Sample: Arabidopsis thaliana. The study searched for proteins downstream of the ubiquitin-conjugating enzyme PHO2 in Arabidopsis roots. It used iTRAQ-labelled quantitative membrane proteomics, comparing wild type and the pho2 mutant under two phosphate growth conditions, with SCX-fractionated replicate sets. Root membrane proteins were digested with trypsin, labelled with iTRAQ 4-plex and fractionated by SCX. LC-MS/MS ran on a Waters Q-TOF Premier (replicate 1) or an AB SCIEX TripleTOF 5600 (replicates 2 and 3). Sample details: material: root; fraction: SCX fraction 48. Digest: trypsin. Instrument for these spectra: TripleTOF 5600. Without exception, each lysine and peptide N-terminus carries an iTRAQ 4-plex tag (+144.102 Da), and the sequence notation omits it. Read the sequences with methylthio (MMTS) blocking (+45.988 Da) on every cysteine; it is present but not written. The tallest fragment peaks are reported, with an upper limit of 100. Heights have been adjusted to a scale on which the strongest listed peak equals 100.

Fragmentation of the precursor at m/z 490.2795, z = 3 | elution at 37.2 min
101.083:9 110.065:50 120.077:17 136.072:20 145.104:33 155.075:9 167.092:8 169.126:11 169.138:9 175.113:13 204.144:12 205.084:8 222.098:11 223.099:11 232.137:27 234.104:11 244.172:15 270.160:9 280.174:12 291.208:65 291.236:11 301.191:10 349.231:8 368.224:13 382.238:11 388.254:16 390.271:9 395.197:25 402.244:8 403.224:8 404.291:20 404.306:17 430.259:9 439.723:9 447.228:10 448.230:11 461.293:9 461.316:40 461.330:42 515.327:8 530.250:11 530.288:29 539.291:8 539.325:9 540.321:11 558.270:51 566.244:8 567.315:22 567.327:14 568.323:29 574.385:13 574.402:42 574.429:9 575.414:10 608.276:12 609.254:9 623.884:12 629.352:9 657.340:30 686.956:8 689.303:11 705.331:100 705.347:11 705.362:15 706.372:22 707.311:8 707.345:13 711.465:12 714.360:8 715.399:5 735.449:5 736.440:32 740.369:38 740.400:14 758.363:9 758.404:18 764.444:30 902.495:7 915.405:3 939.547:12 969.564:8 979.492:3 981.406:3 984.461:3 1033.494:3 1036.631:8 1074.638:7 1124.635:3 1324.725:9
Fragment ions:
204.144 a1
232.137 b1
395.197 b2
404.306 y2
448.230 b6^2
461.316 y3
558.270 b3
574.402 y4
657.340 b4
711.465 y5
740.369 b5-H2O
1074.638 y8
Candidate: SYYVTHLGLK
ID confidence: 99%
Not ruled out: none in contention
Calculated mass: 1467.8329 Da
Error: -11.1 ppm
Bond coverage: 8 of 9
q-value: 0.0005
Measured neutral mass: 1467.817 Da